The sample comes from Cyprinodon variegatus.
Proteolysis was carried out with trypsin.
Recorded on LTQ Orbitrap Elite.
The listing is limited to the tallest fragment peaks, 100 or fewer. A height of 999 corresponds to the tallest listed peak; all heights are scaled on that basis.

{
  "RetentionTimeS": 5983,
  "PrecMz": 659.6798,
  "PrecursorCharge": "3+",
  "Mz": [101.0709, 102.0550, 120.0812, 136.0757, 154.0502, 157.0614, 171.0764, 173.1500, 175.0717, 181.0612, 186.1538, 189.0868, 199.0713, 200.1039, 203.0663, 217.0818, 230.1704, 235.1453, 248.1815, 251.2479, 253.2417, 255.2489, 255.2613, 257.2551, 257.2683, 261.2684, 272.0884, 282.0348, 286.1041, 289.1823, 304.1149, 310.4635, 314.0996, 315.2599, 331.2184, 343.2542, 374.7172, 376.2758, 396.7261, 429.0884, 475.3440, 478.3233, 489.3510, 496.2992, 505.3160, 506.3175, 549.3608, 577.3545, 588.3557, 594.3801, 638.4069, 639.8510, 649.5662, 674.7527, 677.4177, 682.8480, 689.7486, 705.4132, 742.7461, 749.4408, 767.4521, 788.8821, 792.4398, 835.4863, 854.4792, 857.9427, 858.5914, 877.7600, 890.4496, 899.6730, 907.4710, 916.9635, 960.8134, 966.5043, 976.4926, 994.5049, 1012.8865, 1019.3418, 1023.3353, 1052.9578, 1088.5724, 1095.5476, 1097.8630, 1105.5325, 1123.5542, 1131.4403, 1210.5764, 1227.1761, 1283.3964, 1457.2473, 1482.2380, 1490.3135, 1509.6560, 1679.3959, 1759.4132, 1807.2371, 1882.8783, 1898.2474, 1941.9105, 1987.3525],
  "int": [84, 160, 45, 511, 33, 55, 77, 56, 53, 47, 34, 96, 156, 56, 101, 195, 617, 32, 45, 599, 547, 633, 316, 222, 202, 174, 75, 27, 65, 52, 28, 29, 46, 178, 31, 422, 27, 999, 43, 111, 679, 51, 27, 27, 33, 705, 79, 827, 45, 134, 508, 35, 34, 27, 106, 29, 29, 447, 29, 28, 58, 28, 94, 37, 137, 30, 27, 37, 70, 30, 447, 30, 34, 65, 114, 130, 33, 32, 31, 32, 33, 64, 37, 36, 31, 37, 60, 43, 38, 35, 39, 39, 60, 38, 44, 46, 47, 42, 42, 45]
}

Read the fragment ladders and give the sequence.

Precursor (3+) at m/z 659.6798: neutral mass 1976.018 Da.

y ions: C-terminus first, starting mass water plus a proton (19.018):
y1 376.2758: +357.2580 = K(+229.16)
y2 475.3440: +99.0682 = V
y3 638.4069: +163.0629 = Y
y4 767.4521: +129.0452 = E
y5 854.4792: +87.0271 = S
Delta (MH+ - last y): 1122.55 = a gap (residues unknown)

Stepping through the b ions from the N-terminus, beginning from a proton (1.007):
b1 343.2542: +342.2469 = L/I with the terminal +229.16
b2 506.3175: +163.0633 = Y
b3 577.3545: +71.0370 = A
b4 705.4132: +128.0587 = Q
b5 792.4398: +87.0266 = S
b6 907.4710: +115.0312 = D
b7 994.5049: +87.0339 = S
b8 1123.5542: +129.0493 = E
b9 1210.5764: +87.0222 = S

The peptide matched here is [+229.1629]-IYAQSDSESEYVK[+229.1629]; its mass is calculated as 1976.014 Da. Telling L from I takes more than these masses.

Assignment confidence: very high
Interpreted peaks: 376.28 = y1, 475.34 = y2, 638.41 = y3, 767.45 = y4, 854.48 = y5, 343.25 = b1, 506.32 = b2, 577.35 = b3, 705.41 = b4, 792.44 = b5, 907.47 = b6, 994.50 = b7, 1123.55 = b8, 1210.58 = b9, 749.44 = y4-18, 966.50 = y6-17, 890.45 = b6-17, 976.49 = b7-18, 1105.53 = b8-18, 315.26 = a1, 478.32 = a2, 549.36 = a3, 677.42 = a4, 1095.55 = a8, 175.07 = int(SD-28), 189.09 = int(SE-28), 199.07 = int(SE-18), 200.10 = int(AQ), 203.07 = int(SD), 217.08 = int(SE), 286.10 = int(SES-18), 304.11 = int(SES), 101.07 = imm(Q), 102.06 = imm(E), 136.08 = imm(Y), 230.17 = tag ion